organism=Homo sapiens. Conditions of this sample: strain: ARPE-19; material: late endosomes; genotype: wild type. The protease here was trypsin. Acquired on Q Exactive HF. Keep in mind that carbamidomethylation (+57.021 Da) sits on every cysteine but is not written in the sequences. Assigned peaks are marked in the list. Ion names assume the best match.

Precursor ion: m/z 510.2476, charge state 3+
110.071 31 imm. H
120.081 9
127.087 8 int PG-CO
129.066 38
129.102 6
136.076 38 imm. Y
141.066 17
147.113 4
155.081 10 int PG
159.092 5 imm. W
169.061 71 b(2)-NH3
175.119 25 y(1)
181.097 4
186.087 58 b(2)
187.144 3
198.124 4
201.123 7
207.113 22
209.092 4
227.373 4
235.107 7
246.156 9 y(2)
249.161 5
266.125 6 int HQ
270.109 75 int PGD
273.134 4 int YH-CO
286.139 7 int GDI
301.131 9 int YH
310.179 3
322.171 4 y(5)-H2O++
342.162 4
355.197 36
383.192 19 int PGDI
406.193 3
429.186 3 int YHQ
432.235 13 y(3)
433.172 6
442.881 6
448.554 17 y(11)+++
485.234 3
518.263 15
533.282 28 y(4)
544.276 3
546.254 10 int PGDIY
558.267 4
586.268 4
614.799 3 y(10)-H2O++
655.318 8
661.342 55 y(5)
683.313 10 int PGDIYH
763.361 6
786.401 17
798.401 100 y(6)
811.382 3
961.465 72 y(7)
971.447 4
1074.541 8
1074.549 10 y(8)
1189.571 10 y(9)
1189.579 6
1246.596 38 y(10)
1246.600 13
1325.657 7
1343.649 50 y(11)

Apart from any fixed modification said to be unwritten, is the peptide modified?
None.

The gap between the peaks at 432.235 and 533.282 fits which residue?
A residue mass of 101.048, that of threonine (T), matches the observed gap of 101.047.

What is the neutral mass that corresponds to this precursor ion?
Multiplying (m/z − 1.00728) by 3 gives a neutral mass of 1527.721 Da.

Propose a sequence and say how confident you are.
1. GQPGDIYHQTWAR (0.99)